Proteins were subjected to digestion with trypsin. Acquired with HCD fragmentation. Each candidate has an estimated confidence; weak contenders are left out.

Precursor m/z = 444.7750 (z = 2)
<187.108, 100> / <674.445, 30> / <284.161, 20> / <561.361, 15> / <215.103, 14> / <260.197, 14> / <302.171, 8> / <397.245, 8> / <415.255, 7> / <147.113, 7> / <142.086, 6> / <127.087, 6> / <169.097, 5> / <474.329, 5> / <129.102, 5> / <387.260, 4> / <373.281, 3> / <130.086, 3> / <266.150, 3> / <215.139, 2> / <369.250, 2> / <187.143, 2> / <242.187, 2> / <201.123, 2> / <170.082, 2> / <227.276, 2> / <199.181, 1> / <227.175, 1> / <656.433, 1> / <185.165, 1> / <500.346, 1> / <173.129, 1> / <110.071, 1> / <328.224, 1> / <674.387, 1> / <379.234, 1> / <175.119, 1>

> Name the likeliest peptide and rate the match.
DVLSTILK
Reliability: 99%

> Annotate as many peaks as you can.
147.113 [y(1)], 260.197 [y(2)], 373.281 [y(3)], 474.329 [y(4)], 561.361 [y(5)], 674.445 [y(6)], 387.260 [y(7)++], 215.103 [b(2)], 129.102 [y(1)-H2O], 130.086 [y(1)-NH3], 242.187 [y(2)-H2O], 656.433 [y(6)-H2O], 187.108 [a(2)], 173.129 [LS-CO internal], 187.143 [TI-CO internal], 199.181 [IL-CO internal], 201.123 [LS internal], 215.139 [TI internal], 227.175 [IL internal], 284.161 [LST-H2O internal], 302.171 [LST internal], 328.224 [TIL internal], 415.255 [LSTI internal]

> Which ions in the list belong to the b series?
b2.